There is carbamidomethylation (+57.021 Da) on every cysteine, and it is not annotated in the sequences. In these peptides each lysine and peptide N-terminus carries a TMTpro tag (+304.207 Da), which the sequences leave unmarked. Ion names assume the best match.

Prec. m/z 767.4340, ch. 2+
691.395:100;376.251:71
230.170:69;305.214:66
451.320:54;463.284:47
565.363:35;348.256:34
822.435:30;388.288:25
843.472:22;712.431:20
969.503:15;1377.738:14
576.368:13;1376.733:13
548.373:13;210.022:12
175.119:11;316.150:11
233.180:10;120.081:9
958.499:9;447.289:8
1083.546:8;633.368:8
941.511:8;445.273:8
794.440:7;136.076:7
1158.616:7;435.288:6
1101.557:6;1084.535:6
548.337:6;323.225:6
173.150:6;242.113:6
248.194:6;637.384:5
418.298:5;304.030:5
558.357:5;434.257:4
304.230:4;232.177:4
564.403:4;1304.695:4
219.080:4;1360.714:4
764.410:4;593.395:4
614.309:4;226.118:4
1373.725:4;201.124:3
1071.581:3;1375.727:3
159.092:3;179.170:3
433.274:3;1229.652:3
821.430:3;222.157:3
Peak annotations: {"y1 +K": 451.320, "y2 +N": 565.363, "y3 +F": 712.431, "y4 +M": 843.472, "y5 +D": 958.499, "y6 +L": 1071.581, "y7 +S": 1158.616, "b1 +A": 376.251, "b2 +S": 463.284, "b3 +L": 576.368, "b4 +D": 691.395, "b5 +M": 822.435, "b6 +F": 969.503, "b7 +N": 1083.546, "y2-NH3": 548.337, "b2-H2O": 445.273, "b3-H2O": 558.357, "a1": 348.256, "a2": 435.288, "a3": 548.373, "a5": 794.440, "a6": 941.511, "internal SL": 201.124, "internal SLD": 316.150, "imm F": 120.081, "whole tag": 305.214}
Possible identities: {"ASLDMFNK": "high, 99%"}
Molecular formula: C56[13C]14H114N12[15N]4O19S
Precursor mass error: +1.1 ppm
Explained intensity: 67%
Cleavages seen: 7 of 7
Order taken from the database: none

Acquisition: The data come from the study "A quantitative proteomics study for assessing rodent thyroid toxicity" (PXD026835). Origin (species): Rattus norvegicus. Protease used: trypsin. Acquisition: HCD on Q Exactive HF.